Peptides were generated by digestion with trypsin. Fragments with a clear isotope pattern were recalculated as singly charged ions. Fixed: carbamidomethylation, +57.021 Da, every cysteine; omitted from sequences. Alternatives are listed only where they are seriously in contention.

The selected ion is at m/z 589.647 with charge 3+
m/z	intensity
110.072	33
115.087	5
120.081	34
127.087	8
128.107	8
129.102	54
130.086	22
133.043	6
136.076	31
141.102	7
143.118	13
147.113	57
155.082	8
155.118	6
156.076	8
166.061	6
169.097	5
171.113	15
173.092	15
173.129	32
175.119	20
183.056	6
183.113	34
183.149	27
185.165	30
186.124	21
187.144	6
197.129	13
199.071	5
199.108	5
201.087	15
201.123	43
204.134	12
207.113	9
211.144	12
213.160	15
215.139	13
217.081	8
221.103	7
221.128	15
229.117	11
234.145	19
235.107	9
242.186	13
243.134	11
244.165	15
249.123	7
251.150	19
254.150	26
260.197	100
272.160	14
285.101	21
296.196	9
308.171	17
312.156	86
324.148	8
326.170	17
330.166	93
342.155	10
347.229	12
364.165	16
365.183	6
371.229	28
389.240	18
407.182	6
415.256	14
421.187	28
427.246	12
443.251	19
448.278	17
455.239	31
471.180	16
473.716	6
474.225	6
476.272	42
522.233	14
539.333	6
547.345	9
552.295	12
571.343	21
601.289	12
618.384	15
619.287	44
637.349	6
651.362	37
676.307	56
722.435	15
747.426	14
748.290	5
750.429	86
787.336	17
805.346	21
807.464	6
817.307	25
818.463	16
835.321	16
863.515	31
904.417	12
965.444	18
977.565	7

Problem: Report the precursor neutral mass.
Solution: The expression (m/z − 1.00728) × 3 evaluates to 1765.919 Da.

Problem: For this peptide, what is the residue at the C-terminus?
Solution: K = lysine.

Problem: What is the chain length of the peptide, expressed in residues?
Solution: The peptide is 17 residues long.

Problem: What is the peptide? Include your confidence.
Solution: IHGFPVVIVEGPTGCGK
Match probability: 99%

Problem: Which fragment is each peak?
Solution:
b7: 750.43
y1: 147.11
y7: 676.31
y1-18: 129.10
y6: 619.29
b6: 651.36
immonium F: 120.08
immonium H: 110.07
b4: 455.24
b8: 863.52
y4: 421.19
y1-17: 130.09
y2-18: 186.12
y8: 805.35
b2: 251.15
y8-18: 787.34
b3: 308.17
y3: 364.17
a7: 722.44
y5: 522.23
y9: 904.42
a4: 427.25
b5: 552.30
y2: 204.13
int. HGF: 342.16
int. PVV: 296.20
immonium C(cam): 133.04